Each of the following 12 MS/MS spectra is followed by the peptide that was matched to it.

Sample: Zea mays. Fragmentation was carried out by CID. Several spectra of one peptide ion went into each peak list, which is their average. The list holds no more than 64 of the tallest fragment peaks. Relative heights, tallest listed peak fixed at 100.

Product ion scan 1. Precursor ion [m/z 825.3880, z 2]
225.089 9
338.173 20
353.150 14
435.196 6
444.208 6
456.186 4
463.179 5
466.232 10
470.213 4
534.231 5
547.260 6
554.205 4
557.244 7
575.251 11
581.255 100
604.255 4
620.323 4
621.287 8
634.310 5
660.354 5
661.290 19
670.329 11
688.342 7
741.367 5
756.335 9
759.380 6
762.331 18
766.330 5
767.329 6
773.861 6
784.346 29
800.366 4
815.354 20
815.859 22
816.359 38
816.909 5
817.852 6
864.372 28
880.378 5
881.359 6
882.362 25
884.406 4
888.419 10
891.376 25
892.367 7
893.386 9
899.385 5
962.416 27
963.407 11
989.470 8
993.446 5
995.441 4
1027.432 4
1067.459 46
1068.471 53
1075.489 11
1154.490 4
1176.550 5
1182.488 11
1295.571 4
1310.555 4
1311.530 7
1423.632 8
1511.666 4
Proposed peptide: STGDLTLAETPEC[Carbamidomethyl]QK
Match confidence: 99%
Also possible: n/a
Matched intensity: 31%
Bonds covered: 7 of 14
Fragment annotation:
225.089 9 n/a
338.173 20 n/a
353.150 14 n/a
435.196 6 y(3)
444.208 6 n/a
456.186 4 n/a
463.179 5 n/a
466.232 10 n/a
470.213 4 n/a
534.231 5 n/a
547.260 6 a(6)
554.205 4 n/a
557.244 7 b(6)-H2O
575.251 11 b(6)
581.255 100 n/a
604.255 4 n/a
620.323 4 n/a
621.287 8 n/a
634.310 5 n/a
660.354 5 a(7)
661.290 19 y(5)
670.329 11 b(7)-H2O
688.342 7 b(7)
741.367 5 b(8)-H2O
756.335 9 n/a
759.380 6 b(8)
762.331 18 y(6)
766.330 5 n/a
767.329 6 n/a
773.861 6 n/a
784.346 29 n/a
800.366 4 n/a
815.354 20 n/a
815.859 22 n/a
816.359 38 parent-H2O^2
816.909 5 n/a
817.852 6 n/a
864.372 28 n/a
880.378 5 n/a
881.359 6 n/a
882.362 25 n/a
884.406 4 n/a
888.419 10 b(9)
891.376 25 y(7)
892.367 7 y(7) iso1
893.386 9 n/a
899.385 5 n/a
962.416 27 y(8)
963.407 11 y(8) iso1
989.470 8 b(10)
993.446 5 n/a
995.441 4 n/a
1027.432 4 n/a
1067.459 46 n/a
1068.471 53 n/a
1075.489 11 y(9)
1154.490 4 n/a
1176.550 5 y(10)
1182.488 11 n/a
1295.571 4 n/a
1310.555 4 n/a
1311.530 7 n/a
1423.632 8 n/a
1511.666 4 n/a

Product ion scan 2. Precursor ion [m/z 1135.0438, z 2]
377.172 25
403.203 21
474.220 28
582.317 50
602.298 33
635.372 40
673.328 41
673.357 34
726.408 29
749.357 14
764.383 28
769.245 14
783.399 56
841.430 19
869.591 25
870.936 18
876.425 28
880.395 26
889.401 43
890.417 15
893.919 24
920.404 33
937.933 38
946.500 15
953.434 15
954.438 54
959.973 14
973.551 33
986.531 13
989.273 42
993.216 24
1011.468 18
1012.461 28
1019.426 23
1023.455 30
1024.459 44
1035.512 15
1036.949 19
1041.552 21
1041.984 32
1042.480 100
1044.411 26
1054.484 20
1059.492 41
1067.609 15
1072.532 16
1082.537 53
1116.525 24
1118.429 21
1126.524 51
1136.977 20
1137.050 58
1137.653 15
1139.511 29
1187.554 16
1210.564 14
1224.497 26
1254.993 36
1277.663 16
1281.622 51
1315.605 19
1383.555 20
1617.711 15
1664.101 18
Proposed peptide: SVGPAAVAEGDGAGAAVTDAGAAGGGGR
Match confidence: 90%
Also possible: n/a
Matched intensity: 43%
Bonds covered: 14 of 27
Fragment annotation:
377.172 25 n/a
403.203 21 y(5)
474.220 28 y(6)
582.317 50 b(7)
602.298 33 y(8)
635.372 40 n/a
673.328 41 y(9)
673.357 34 n/a
726.408 29 n/a
749.357 14 n/a
764.383 28 b(9)-H2O
769.245 14 n/a
783.399 56 n/a
841.430 19 n/a
869.591 25 n/a
870.936 18 n/a
876.425 28 n/a
880.395 26 n/a
889.401 43 y(11)
890.417 15 y(11) iso1
893.919 24 y(22)^2
920.404 33 y(23)-H2O^2
937.933 38 n/a
946.500 15 n/a
953.434 15 n/a
954.438 54 b(11)
959.973 14 n/a
973.551 33 n/a
986.531 13 n/a
989.273 42 n/a
993.216 24 n/a
1011.468 18 b(12)
1012.461 28 n/a
1019.426 23 n/a
1023.455 30 n/a
1024.459 44 n/a
1035.512 15 n/a
1036.949 19 n/a
1041.552 21 n/a
1041.984 32 y(26)^2
1042.480 100 y(13)-NH3
1044.411 26 n/a
1054.484 20 n/a
1059.492 41 y(13)
1067.609 15 n/a
1072.532 16 n/a
1082.537 53 b(13)
1116.525 24 n/a
1118.429 21 n/a
1126.524 51 parent-NH3^2
1136.977 20 n/a
1137.050 58 n/a
1137.653 15 n/a
1139.511 29 b(14)
1187.554 16 y(15)
1210.564 14 b(15)
1224.497 26 n/a
1254.993 36 n/a
1277.663 16 n/a
1281.622 51 b(16)
1315.605 19 y(17)
1383.555 20 n/a
1617.711 15 n/a
1664.101 18 n/a

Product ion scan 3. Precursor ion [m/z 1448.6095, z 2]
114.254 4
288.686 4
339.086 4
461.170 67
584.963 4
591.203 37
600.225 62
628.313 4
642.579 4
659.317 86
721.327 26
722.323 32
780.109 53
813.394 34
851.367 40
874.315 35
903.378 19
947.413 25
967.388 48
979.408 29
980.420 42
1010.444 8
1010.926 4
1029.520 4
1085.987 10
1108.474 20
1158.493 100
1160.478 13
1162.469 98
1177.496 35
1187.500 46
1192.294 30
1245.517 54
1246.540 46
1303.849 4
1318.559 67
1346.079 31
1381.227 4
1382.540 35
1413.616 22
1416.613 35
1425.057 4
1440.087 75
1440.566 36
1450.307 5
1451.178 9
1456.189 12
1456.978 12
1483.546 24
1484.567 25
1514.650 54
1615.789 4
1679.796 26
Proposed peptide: TC[Carbamidomethyl]AQIFEEAGC[Carbamidomethyl]DTPASPNC[Carbamidomethyl]GAC[Carbamidomethyl]LGGPR
Match confidence: 90%
Also possible: n/a
Matched intensity: 44%
Bonds covered: 9 of 26
Fragment annotation:
114.254 4 n/a
288.686 4 n/a
339.086 4 n/a
461.170 67 b(4)
584.963 4 n/a
591.203 37 n/a
600.225 62 n/a
628.313 4 n/a
642.579 4 n/a
659.317 86 y(6)
721.327 26 b(6)
722.323 32 n/a
780.109 53 n/a
813.394 34 n/a
851.367 40 n/a
874.315 35 n/a
903.378 19 n/a
947.413 25 y(9)
967.388 48 n/a
979.408 29 b(8)
980.420 42 n/a
1010.444 8 n/a
1010.926 4 n/a
1029.520 4 n/a
1085.987 10 n/a
1108.474 20 n/a
1158.493 100 y(11)
1160.478 13 n/a
1162.469 98 n/a
1177.496 35 n/a
1187.500 46 n/a
1192.294 30 n/a
1245.517 54 y(12)
1246.540 46 y(12) iso1
1303.849 4 n/a
1318.559 67 n/a
1346.079 31 n/a
1381.227 4 n/a
1382.540 35 b(12)
1413.616 22 y(14)
1416.613 35 n/a
1425.057 4 n/a
1440.087 75 parent-NH3^2
1440.566 36 parent-NH3^2 iso1
1450.307 5 n/a
1451.178 9 n/a
1456.189 12 n/a
1456.978 12 n/a
1483.546 24 b(13)
1484.567 25 b(13) iso1
1514.650 54 y(15)
1615.789 4 n/a
1679.796 26 n/a

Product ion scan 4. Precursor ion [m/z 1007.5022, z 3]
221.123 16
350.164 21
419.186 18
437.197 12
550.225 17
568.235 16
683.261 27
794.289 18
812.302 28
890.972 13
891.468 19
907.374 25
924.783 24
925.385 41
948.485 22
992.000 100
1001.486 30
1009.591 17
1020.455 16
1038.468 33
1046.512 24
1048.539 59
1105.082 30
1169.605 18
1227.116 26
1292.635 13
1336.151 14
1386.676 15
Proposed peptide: TFTSMDELISDYETGALHPADVKPALAK
Match confidence: 90%
Also possible: n/a
Matched intensity: 97%
Bonds covered: 11 of 27
Fragment annotation:
221.123 16 a(2)
350.164 21 b(3)
419.186 18 b(4)-H2O
437.197 12 b(4)
550.225 17 b(5)-H2O
568.235 16 b(5)
683.261 27 b(6)
794.289 18 b(7)-H2O
812.302 28 b(7)
890.972 13 y(17)^2
891.468 19 y(17)^2 iso1
907.374 25 b(8)-H2O
924.783 24 y(26)^3
925.385 41 b(8)
948.485 22 y(18)^2
992.000 100 y(19)^2
1001.486 30 parent-H2O^3
1009.591 17 y(10)
1020.455 16 b(9)-H2O
1038.468 33 b(9)
1046.512 24 n/a
1048.539 59 y(20)^2
1105.082 30 y(21)^2
1169.605 18 y(22)^2
1227.116 26 y(23)^2
1292.635 13 y(24)^2
1336.151 14 y(25)^2
1386.676 15 y(26)^2

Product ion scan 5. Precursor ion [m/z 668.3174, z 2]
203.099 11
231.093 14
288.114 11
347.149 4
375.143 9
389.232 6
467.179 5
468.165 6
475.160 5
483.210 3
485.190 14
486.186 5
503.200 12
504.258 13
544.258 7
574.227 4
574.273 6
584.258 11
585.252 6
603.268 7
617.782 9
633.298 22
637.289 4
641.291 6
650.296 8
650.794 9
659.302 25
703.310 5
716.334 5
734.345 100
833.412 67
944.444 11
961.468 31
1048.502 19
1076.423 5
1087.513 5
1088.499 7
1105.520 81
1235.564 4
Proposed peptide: TEGSQVTEDEIK
Match confidence: 99%
Also possible: n/a
Matched intensity: 90%
Bonds covered: 10 of 11
Fragment annotation:
203.099 11 a(2)
231.093 14 b(2)
288.114 11 b(3)
347.149 4 a(4)
375.143 9 b(4)
389.232 6 y(3)
467.179 5 n/a
468.165 6 n/a
475.160 5 internal TEDE
483.210 3 n/a
485.190 14 b(5)-H2O
486.186 5 b(5)-H2O iso1
503.200 12 b(5)
504.258 13 y(4)
544.258 7 y(10)-H2O^2
574.227 4 n/a
574.273 6 n/a
584.258 11 b(6)-H2O
585.252 6 b(6)-H2O iso1
603.268 7 n/a
617.782 9 y(11)^2
633.298 22 y(5)
637.289 4 n/a
641.291 6 n/a
650.296 8 n/a
650.794 9 n/a
659.302 25 parent-H2O^2
703.310 5 b(7)
716.334 5 y(6)-H2O
734.345 100 y(6)
833.412 67 y(7)
944.444 11 y(8)-NH3
961.468 31 y(8)
1048.502 19 y(9)
1076.423 5 b(10)
1087.513 5 y(10)-H2O
1088.499 7 y(10)-NH3
1105.520 81 y(10)
1235.564 4 n/a

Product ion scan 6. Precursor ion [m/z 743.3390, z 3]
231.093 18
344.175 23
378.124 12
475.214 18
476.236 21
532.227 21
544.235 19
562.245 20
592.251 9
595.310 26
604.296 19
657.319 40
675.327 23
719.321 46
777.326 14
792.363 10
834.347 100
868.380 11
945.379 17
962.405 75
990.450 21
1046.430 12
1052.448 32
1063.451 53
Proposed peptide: TEIMSIFDDLTQDDQDSVR
Match confidence: 99%
Also possible: n/a
Matched intensity: 93%
Bonds covered: 12 of 18
Fragment annotation:
231.093 18 b(2)
344.175 23 b(3)
378.124 12 internal FDD
475.214 18 b(4)
476.236 21 y(4)
532.227 21 y(9)^2
544.235 19 b(5)-H2O
562.245 20 b(5)
592.251 9 n/a
595.310 26 n/a
604.296 19 y(5)
657.319 40 b(6)-H2O
675.327 23 b(6)
719.321 46 y(6)
777.326 14 y(13)^2
792.363 10 n/a
834.347 100 y(7)
868.380 11 y(15)-H2O^2
945.379 17 y(8)-NH3
962.405 75 y(8)
990.450 21 y(17)-H2O^2
1046.430 12 y(9)-NH3
1052.448 32 b(9)
1063.451 53 y(9)

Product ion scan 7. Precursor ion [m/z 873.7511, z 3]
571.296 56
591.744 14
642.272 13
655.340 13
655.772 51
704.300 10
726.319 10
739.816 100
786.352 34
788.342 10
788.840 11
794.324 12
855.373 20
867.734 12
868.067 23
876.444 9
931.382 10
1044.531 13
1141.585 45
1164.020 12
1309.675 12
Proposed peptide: [Acetyl]-SWFGHHHHNQPAPPASGPNQVFK
Match confidence: 90%
Also possible: n/a
Matched intensity: 82%
Bonds covered: 8 of 22
Fragment annotation:
571.296 56 y(11)^2
591.744 14 b(9)^2
642.272 13 n/a
655.340 13 y(13)^2
655.772 51 b(10)^2
704.300 10 b(11)^2
726.319 10 n/a
739.816 100 b(12)^2
786.352 34 n/a
788.342 10 b(13)^2
788.840 11 b(13)^2 iso1
794.324 12 b(6)
855.373 20 n/a
867.734 12 parent-H2O^3
868.067 23 parent-NH3^3
876.444 9 y(8)
931.382 10 b(7)
1044.531 13 y(10)
1141.585 45 y(11)
1164.020 12 n/a
1309.675 12 y(13)

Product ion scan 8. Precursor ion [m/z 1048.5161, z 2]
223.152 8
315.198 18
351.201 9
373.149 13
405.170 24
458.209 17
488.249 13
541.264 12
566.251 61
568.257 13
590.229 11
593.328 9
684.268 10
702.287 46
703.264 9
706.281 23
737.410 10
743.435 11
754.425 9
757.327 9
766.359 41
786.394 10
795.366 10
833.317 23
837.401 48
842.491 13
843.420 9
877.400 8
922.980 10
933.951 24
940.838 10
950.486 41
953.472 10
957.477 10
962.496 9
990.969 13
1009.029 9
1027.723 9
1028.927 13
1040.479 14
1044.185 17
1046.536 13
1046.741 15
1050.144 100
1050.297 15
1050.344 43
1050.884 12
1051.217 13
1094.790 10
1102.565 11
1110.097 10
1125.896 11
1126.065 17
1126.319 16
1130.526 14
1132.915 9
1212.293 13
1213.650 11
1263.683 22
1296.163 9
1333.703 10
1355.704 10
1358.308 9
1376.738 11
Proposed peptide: TGAIDN[Deamidated]EMTIVLASISTAC[Carbamidomethyl]K
Match confidence: 90%
Also possible: n/a
Matched intensity: 32%
Bonds covered: 9 of 19
Fragment annotation:
223.152 8 n/a
315.198 18 n/a
351.201 9 n/a
373.149 13 n/a
405.170 24 n/a
458.209 17 b(5)
488.249 13 n/a
541.264 12 n/a
566.251 61 y(5)
568.257 13 n/a
590.229 11 n/a
593.328 9 n/a
684.268 10 b(7)-H2O
702.287 46 b(7)
703.264 9 n/a
706.281 23 n/a
737.410 10 n/a
743.435 11 n/a
754.425 9 n/a
757.327 9 n/a
766.359 41 y(7)
786.394 10 n/a
795.366 10 n/a
833.317 23 b(8)
837.401 48 y(8)
842.491 13 n/a
843.420 9 n/a
877.400 8 y(16)^2
922.980 10 n/a
933.951 24 y(17)^2
940.838 10 n/a
950.486 41 y(9)
953.472 10 n/a
957.477 10 n/a
962.496 9 n/a
990.969 13 n/a
1009.029 9 n/a
1027.723 9 n/a
1028.927 13 n/a
1040.479 14 n/a
1044.185 17 n/a
1046.536 13 n/a
1046.741 15 n/a
1050.144 100 n/a
1050.297 15 n/a
1050.344 43 n/a
1050.884 12 n/a
1051.217 13 n/a
1094.790 10 n/a
1102.565 11 n/a
1110.097 10 n/a
1125.896 11 n/a
1126.065 17 n/a
1126.319 16 n/a
1130.526 14 n/a
1132.915 9 n/a
1212.293 13 n/a
1213.650 11 n/a
1263.683 22 y(12)
1296.163 9 n/a
1333.703 10 n/a
1355.704 10 n/a
1358.308 9 n/a
1376.738 11 y(13)-H2O

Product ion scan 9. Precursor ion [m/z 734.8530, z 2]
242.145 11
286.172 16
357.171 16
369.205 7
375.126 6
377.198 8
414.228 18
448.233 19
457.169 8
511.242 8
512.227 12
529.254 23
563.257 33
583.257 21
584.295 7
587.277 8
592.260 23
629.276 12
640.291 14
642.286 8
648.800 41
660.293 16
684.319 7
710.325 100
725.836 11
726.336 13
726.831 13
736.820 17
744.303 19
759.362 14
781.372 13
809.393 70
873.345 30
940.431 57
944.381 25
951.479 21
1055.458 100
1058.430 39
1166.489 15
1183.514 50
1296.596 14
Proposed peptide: TALQDMVFDAETK
Match confidence: 99%
Also possible: n/a
Matched intensity: 79%
Bonds covered: 10 of 12
Fragment annotation:
242.145 11 internal LQ
286.172 16 b(3)
357.171 16 internal LQD
369.205 7 n/a
375.126 6 internal QDM
377.198 8 y(3)
414.228 18 b(4)
448.233 19 y(4)
457.169 8 n/a
511.242 8 b(5)-H2O
512.227 12 b(5)-NH3
529.254 23 b(5)
563.257 33 y(5)
583.257 21 y(10)-H2O^2
584.295 7 n/a
587.277 8 n/a
592.260 23 y(10)^2
629.276 12 n/a
640.291 14 y(11)-NH3^2
642.286 8 b(6)-H2O
648.800 41 y(11)^2
660.293 16 b(6)
684.319 7 y(12)^2
710.325 100 y(6)
725.836 11 parent-H2O^2
726.336 13 parent-NH3^2
726.831 13 parent-NH3^2 iso1
736.820 17 n/a
744.303 19 n/a
759.362 14 b(7)
781.372 13 n/a
809.393 70 y(7)
873.345 30 n/a
940.431 57 y(8)
944.381 25 n/a
951.479 21 n/a
1055.458 100 y(9)
1058.430 39 n/a
1166.489 15 y(10)-NH3
1183.514 50 y(10)
1296.596 14 y(11)

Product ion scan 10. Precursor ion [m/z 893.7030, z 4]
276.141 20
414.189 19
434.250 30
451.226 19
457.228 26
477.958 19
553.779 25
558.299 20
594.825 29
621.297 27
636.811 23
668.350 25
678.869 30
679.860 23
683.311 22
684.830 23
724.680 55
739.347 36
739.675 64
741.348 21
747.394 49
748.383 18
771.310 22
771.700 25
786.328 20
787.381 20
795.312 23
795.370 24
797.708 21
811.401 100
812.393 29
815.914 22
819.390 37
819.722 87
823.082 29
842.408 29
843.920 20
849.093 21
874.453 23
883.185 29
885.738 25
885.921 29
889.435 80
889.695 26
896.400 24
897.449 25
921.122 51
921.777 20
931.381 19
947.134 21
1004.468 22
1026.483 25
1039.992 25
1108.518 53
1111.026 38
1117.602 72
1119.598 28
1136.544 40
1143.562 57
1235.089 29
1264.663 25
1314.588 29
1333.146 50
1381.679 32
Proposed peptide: RGEAPATGAPPTPQAHHQHHHPAAPTIAVSDSSLK
Match confidence: 90%
Also possible: n/a
Matched intensity: 39%
Bonds covered: 9 of 34
Fragment annotation:
276.141 20 n/a
414.189 19 n/a
434.250 30 y(4)
451.226 19 n/a
457.228 26 n/a
477.958 19 n/a
553.779 25 b(12)^2
558.299 20 n/a
594.825 29 y(12)^2
621.297 27 n/a
636.811 23 n/a
668.350 25 n/a
678.869 30 y(14)^2
679.860 23 n/a
683.311 22 n/a
684.830 23 n/a
724.680 55 n/a
739.347 36 b(21)^3
739.675 64 b(21)^3 iso1
741.348 21 n/a
747.394 49 y(15)^2
748.383 18 n/a
771.310 22 n/a
771.700 25 b(22)^3
786.328 20 n/a
787.381 20 n/a
795.312 23 n/a
795.370 24 b(23)^3
797.708 21 n/a
811.401 100 b(9)
812.393 29 b(9) iso1
815.914 22 y(16)^2
819.390 37 n/a
819.722 87 n/a
823.082 29 n/a
842.408 29 n/a
843.920 20 n/a
849.093 21 n/a
874.453 23 n/a
883.185 29 n/a
885.738 25 n/a
885.921 29 n/a
889.435 80 parent-NH3^4
889.695 26 parent-NH3^4 iso1
896.400 24 n/a
897.449 25 n/a
921.122 51 y(26)^3
921.777 20 n/a
931.381 19 n/a
947.134 21 n/a
1004.468 22 n/a
1026.483 25 n/a
1039.992 25 b(20)^2
1108.518 53 b(21)^2
1111.026 38 n/a
1117.602 72 y(11)
1119.598 28 n/a
1136.544 40 n/a
1143.562 57 n/a
1235.089 29 n/a
1264.663 25 n/a
1314.588 29 b(14)-NH3
1333.146 50 n/a
1381.679 32 n/a

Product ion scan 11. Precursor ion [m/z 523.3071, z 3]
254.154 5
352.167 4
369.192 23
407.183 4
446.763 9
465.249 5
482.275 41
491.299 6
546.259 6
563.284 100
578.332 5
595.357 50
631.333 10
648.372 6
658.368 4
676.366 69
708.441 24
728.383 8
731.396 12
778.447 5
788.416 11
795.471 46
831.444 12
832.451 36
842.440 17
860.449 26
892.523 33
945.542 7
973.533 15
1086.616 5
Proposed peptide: RPPPDLPSLLLHGR
Match confidence: 99%
Also possible: n/a
Matched intensity: 90%
Bonds covered: 8 of 13
Fragment annotation:
254.154 5 b(2)
352.167 4 y(3)-NH3
369.192 23 y(3)
407.183 4 internal PPPD
446.763 9 y(8)^2
465.249 5 y(4)-NH3
482.275 41 y(4)
491.299 6 n/a
546.259 6 b(5)-NH3
563.284 100 b(5)
578.332 5 y(5)-NH3
595.357 50 y(5)
631.333 10 n/a
648.372 6 a(6)
658.368 4 n/a
676.366 69 b(6)
708.441 24 y(6)
728.383 8 n/a
731.396 12 n/a
778.447 5 y(7)-NH3
788.416 11 n/a
795.471 46 y(7)
831.444 12 n/a
832.451 36 a(8)
842.440 17 b(8)-H2O
860.449 26 b(8)
892.523 33 y(8)
945.542 7 a(9)
973.533 15 b(9)
1086.616 5 b(10)

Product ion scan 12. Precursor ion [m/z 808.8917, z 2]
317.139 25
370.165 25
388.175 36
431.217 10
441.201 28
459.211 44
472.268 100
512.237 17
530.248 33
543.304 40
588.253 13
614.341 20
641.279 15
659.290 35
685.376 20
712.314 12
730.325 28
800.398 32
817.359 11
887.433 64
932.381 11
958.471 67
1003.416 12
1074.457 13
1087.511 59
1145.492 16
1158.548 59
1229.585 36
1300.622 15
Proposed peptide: SSAAAAAEASDAAAPVEK
Match confidence: 99%
Also possible: n/a
Matched intensity: 99%
Bonds covered: 11 of 17
Fragment annotation:
317.139 25 b(4)
370.165 25 b(5)-H2O
388.175 36 b(5)
431.217 10 a(6)
441.201 28 b(6)-H2O
459.211 44 b(6)
472.268 100 y(4)
512.237 17 b(7)-H2O
530.248 33 b(7)
543.304 40 y(5)
588.253 13 n/a
614.341 20 y(6)
641.279 15 b(8)-H2O
659.290 35 b(8)
685.376 20 y(7)
712.314 12 b(9)-H2O
730.325 28 b(9)
800.398 32 y(8)
817.359 11 b(10)
887.433 64 y(9)
932.381 11 b(11)
958.471 67 y(10)
1003.416 12 b(12)
1074.457 13 b(13)
1087.511 59 y(11)
1145.492 16 b(14)
1158.548 59 y(12)
1229.585 36 y(13)
1300.622 15 y(14)